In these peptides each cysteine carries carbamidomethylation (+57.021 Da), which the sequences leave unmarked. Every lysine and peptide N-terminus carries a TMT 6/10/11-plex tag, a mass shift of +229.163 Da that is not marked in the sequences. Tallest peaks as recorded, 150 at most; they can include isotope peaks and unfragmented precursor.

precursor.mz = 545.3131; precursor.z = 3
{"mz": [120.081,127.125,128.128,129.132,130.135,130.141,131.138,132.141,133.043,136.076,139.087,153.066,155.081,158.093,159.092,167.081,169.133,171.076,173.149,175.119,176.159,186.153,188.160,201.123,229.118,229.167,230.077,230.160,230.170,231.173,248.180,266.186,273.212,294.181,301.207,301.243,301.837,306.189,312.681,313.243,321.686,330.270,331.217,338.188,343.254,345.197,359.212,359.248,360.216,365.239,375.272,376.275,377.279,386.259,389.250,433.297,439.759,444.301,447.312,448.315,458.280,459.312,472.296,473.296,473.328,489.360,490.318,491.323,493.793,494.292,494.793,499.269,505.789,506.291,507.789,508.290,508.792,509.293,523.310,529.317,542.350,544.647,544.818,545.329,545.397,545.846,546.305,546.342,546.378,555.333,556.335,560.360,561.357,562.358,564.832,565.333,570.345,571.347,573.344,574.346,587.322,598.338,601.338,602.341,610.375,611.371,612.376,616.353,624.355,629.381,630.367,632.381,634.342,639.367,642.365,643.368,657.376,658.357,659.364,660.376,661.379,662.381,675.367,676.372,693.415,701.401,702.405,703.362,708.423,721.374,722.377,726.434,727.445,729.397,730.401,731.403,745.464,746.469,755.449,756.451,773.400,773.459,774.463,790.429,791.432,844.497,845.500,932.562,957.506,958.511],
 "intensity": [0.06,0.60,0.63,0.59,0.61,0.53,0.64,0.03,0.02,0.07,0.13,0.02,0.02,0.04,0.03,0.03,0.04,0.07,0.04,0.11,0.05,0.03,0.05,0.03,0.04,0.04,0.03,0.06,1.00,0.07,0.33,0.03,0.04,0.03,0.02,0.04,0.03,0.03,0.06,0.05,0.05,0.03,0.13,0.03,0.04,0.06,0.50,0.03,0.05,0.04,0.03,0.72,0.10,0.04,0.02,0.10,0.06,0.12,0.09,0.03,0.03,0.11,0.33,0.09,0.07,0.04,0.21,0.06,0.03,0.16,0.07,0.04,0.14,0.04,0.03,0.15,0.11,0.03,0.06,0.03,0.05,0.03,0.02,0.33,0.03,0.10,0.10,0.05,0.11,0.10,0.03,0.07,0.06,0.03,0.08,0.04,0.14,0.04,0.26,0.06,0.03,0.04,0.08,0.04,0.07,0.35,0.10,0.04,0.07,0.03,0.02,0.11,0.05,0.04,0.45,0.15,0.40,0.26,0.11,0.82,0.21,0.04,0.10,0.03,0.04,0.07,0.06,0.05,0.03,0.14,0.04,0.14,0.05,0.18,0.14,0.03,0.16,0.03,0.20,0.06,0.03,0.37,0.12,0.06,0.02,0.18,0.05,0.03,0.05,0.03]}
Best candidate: ELEGALDNANK with an M+2 precursor
Estimated confidence: 90%
Chemical formula: C64[13C]8H120N16[15N]2O24
Theoretical neutral mass: 1630.8932 Da
Share of listed intensity explained: 47%
Cleavages seen: 9 of 10
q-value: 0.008
Peak annotations: 127.125 = reporter | 128.128 = reporter | 129.132 = reporter | 130.135 = reporter | 130.141 = reporter | 131.138 = reporter | 132.141 = reporter M+1 | 230.170 = whole tag | 231.173 = whole tag M+1 | 331.217 = a1+ | 359.212 = b1+ | 359.248 = y1-NH3+ | 360.216 = b1+ M+1 | 376.275 = y1+ | 377.279 = y1+ M+1 | 444.301 = a2+ | 472.296 = b2+ | 473.296 = b2+ M+1 | 490.318 = y2+ | 491.323 = y2+ M+1 | 573.344 = a3+ | 574.346 = a3+ M+1 | 601.338 = b3+ | 602.341 = b3+ M+1 | 630.367 = a4+ | 658.357 = b4+ | 659.364 = b4+ M+1 | 701.401 = a5+ | 702.405 = a5+ M+1 | 729.397 = b5+ | 730.401 = b5+ M+1 | 731.403 = b5+ M+2 | 773.400 = y5-NH3+ | 790.429 = y5+ | 791.432 = y5+ M+1 | 957.506 = b7+ | 958.511 = b7+ M+1

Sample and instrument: Sample organism: Haliotis discus hannai. Recorded for this sample: run type: fraction series; material: cerebral ganglion; time of day: 00:00 (group D) and 12:00 (group L) mixed in TMT set. Digested with trypsin. Which instrument and fragmentation? LTQ FT and HCD.